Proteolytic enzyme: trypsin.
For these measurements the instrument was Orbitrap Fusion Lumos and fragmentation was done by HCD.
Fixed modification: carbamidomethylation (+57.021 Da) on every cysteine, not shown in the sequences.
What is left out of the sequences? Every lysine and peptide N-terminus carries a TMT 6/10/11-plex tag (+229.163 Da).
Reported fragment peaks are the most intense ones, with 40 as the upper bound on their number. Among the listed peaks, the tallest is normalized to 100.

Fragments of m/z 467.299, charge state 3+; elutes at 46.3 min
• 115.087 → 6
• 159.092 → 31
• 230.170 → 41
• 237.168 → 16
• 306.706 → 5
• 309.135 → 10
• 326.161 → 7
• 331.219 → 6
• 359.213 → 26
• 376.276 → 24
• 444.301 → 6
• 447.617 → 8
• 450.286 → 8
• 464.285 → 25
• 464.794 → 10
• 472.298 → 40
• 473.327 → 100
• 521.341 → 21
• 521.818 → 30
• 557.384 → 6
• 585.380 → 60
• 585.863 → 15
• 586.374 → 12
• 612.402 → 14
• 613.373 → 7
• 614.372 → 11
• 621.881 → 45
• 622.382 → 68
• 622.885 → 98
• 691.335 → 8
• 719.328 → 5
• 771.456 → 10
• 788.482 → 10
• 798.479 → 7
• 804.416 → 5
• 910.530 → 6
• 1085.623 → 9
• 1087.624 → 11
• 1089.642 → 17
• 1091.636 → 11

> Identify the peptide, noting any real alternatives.
EILWRPK
Assignment confidence: firm, 99%
Alternatives: none

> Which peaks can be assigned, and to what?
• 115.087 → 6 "?"
• 159.092 → 31 "immonium W"
• 230.170 → 41 "cleaved tag"
• 237.168 → 16 "y2 2+"
• 306.706 → 5 "y3-NH3 2+"
• 309.135 → 10 "?"
• 326.161 → 7 "?"
• 331.219 → 6 "a1"
• 359.213 → 26 "b1"
• 376.276 → 24 "y1"
• 444.301 → 6 "a2"
• 447.617 → 8 "?"
• 450.286 → 8 "?"
• 464.285 → 25 "b5 2+"
• 464.794 → 10 "y5 2+"
• 472.298 → 40 "b2"
• 473.327 → 100 "y2"
• 521.341 → 21 "y6 2+"
• 521.818 → 30 "?"
• 557.384 → 6 "a3"
• 585.380 → 60 "b3"
• 585.863 → 15 "?"
• 586.374 → 12 "?"
• 612.402 → 14 "y3-NH3"
• 613.373 → 7 "?"
• 614.372 → 11 "?"
• 621.881 → 45 "?"
• 622.382 → 68 "?"
• 622.885 → 98 "?"
• 691.335 → 8 "?"
• 719.328 → 5 "?"
• 771.456 → 10 "b4"
• 788.482 → 10 "?"
• 798.479 → 7 "y4-NH3"
• 804.416 → 5 "?"
• 910.530 → 6 "b5-NH3"
• 1085.623 → 9 "?"
• 1087.624 → 11 "?"
• 1089.642 → 17 "?"
• 1091.636 → 11 "?"

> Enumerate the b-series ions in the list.
b1, b2, b3, b4 and b5.